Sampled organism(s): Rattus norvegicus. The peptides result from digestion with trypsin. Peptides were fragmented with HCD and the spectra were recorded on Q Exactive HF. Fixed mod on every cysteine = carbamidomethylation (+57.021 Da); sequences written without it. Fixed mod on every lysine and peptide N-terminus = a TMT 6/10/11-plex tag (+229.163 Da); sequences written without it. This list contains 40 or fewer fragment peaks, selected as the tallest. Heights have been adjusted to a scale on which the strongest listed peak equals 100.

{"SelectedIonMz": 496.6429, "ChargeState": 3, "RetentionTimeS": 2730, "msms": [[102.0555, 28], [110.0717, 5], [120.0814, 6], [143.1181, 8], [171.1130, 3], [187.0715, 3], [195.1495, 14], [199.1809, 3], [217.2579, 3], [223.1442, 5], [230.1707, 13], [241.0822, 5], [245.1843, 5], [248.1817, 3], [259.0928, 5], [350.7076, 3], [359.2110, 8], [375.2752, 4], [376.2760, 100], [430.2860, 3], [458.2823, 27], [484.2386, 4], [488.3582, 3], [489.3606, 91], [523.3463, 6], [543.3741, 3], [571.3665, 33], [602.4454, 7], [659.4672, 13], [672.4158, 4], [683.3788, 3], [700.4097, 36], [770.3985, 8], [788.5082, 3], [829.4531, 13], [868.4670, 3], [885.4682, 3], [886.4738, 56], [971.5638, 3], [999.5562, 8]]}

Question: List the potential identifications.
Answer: EVLEEGLLK
Estimated probability: 99%

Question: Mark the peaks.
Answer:
376.28 → y(1) +K
489.36 → y(2) +L
245.18 → y(2) 2+
602.45 → y(3) +L
659.47 → y(4) +G
788.51 → y(5) +E
359.21 → b(1) +E
458.28 → b(2) +V
571.37 → b(3) +L
700.41 → b(4) +E
829.45 → b(5) +E
886.47 → b(6) +G
999.56 → b(7) +L
868.47 → b(6)-H2O
430.29 → a(2)
543.37 → a(3)
672.42 → a(4)
971.56 → a(7)
143.12 → GL-CO internal
171.11 → GL internal
187.07 → EG internal
241.08 → EE-H2O internal
259.09 → EE internal
102.06 → Imm-E
230.17 → cleaved tag

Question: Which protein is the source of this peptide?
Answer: Myb-binding protein 1A (Mybbp1a, O35821), residues 285 to 293.

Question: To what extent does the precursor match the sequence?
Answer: The error is +3.8 ppm relative to the theoretical m/z of 496.6410.

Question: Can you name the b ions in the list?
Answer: b1, b2, b3, b4, b5, b6 and b7.

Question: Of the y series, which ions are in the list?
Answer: y1, y2, y3, y4 and y5.